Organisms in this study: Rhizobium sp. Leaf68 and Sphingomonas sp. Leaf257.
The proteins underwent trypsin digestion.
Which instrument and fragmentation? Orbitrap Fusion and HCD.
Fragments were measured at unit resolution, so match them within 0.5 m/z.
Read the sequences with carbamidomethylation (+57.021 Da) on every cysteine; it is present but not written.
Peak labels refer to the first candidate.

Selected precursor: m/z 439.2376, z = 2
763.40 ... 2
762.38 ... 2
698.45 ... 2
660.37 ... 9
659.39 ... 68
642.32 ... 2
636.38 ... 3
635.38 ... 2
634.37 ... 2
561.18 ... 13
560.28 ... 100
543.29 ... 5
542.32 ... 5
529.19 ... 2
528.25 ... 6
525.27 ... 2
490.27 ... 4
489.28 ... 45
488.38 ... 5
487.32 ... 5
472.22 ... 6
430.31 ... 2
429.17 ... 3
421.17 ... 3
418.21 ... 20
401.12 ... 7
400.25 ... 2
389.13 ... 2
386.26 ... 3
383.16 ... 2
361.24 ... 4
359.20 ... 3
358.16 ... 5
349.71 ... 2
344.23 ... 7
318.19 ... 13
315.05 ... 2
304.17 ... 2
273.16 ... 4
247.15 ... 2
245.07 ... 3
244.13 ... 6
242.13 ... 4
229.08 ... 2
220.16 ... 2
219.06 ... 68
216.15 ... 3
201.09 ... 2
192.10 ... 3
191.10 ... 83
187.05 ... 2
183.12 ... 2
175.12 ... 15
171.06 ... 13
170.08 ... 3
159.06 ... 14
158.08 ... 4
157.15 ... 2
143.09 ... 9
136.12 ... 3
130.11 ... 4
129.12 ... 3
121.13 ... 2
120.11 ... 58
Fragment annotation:
- y1 +R, 175.12
- y2 +W, 361.24
- y3 +G, 418.21
- y4 +A, 489.28
- y5 +A, 560.28
- y6 +V, 659.39
- b2 +AF, 219.06
- b3 +V, 318.19
- b4 +A, 389.13
- y1-H2O, 157.15
- y1-NH3, 158.08
- y2-NH3, 344.23
- y3-H2O, 400.25
- y4-NH3, 472.22
- y5-H2O, 542.32
- y5-NH3, 543.29
- y6-NH3, 642.32
- b2-H2O, 201.09
- a2, 191.10
- imm. F, 120.11
- imm. W, 159.06
- y4 isotope, 490.27
- y5 isotope, 561.18
- y6 isotope, 660.37
Candidate sequences: {"AFVAAGWR": "99%"}
Monoisotopic mass: 876.4606 Da
Share of listed intensity explained: 80%
Observed mass: 876.461 Da